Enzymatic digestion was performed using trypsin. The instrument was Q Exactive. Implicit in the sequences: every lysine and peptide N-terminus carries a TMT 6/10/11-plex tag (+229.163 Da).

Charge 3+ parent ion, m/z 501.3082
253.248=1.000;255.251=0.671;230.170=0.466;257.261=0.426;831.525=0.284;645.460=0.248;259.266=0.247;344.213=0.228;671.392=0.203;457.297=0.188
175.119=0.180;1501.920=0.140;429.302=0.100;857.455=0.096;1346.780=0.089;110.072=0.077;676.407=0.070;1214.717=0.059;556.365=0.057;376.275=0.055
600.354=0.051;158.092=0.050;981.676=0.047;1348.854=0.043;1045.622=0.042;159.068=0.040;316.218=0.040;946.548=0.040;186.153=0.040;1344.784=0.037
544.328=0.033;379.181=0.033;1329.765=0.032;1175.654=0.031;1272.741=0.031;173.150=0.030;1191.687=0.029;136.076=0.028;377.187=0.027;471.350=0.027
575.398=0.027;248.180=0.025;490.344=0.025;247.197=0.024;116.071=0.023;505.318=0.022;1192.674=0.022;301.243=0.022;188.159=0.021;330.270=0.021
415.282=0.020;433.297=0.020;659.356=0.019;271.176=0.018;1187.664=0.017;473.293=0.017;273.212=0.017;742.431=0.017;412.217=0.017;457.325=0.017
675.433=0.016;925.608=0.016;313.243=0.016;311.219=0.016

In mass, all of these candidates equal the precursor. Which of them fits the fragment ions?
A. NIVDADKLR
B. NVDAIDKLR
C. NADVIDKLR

A, sequence NIVDADKLR. b and y ions matched in the spectrum: 12 for A, 6 for B and 7 for C.

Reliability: confident
Ions assigned: y1-NH3 158.092 | y1 175.119 | intact tag 230.170 | y2-NH3 271.176 | a1 316.218 | b1 344.213 | a2 429.302 | b2 457.297 | internal ADK 544.328 | b3 556.365 | y3 645.460 | internal DADK 659.356 | b4 671.392 | b5 742.431 | y5 831.525 | b6 857.455 | y6 946.548 | y7 1045.622 | b7 1214.717